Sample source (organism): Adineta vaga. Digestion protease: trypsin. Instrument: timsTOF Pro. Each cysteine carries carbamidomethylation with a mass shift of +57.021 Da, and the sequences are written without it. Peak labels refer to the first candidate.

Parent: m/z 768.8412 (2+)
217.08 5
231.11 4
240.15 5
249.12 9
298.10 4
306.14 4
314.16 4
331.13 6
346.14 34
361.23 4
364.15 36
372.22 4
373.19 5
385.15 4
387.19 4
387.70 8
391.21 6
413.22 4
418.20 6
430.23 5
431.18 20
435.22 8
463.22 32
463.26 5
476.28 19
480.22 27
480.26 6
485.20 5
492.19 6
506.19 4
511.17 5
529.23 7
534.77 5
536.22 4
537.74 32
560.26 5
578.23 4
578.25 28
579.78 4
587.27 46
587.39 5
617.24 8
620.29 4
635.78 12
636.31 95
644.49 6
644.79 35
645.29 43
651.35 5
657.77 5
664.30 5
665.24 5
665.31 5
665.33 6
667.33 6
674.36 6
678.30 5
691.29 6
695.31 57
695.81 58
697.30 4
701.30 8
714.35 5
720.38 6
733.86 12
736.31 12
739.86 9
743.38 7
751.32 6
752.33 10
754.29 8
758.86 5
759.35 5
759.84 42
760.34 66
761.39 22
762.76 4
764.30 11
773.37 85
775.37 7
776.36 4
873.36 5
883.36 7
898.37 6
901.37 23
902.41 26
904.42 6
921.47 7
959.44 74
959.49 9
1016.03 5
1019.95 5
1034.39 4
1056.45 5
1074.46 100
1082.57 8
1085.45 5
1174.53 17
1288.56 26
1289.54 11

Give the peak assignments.
  476.28 y4
  636.31 y5 +C
  773.37 y6 +H
  387.19 y6^2+
  902.41 y7 +E
  959.44 y8 +G
  480.22 y8^2+
  1074.46 y9 +D
  537.74 y9^2+
  587.27 y10^2+ +V
  1288.56 y11 +D
  644.79 y11^2+
  695.31 y12^2+ +T
  249.12 b2 +FT
  364.15 b3 +D
  463.22 b4 +V
  578.25 b5 +D
  764.30 b7 +GE
  901.37 b8 +H
  372.22 y3-NH3
  1056.45 y9-H2O
  529.23 y9-NH3^2+
  635.78 y11-H2O^2+
  231.11 b2-H2O
  346.14 b3-H2O
  883.36 b8-H2O
  435.22 a4
  736.31 a7
  759.84 prec-H2O^2+
  760.34 prec-NH3^2+
  217.08 int TD
  298.10 int HC
  431.18 int TDVD
  645.29 y11^2+ M+1
  695.81 y12^2+ M+1

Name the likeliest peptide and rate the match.
FTDVDGEHCSITR
Certainty: 0.99

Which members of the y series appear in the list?
y4, y5, y6, y7, y8, y9, y10, y11 and y12.

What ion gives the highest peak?
Ion: y9. m/z: 1074.46. Corresponds to the last 9 residues (DGEHCSITR), charge 1+.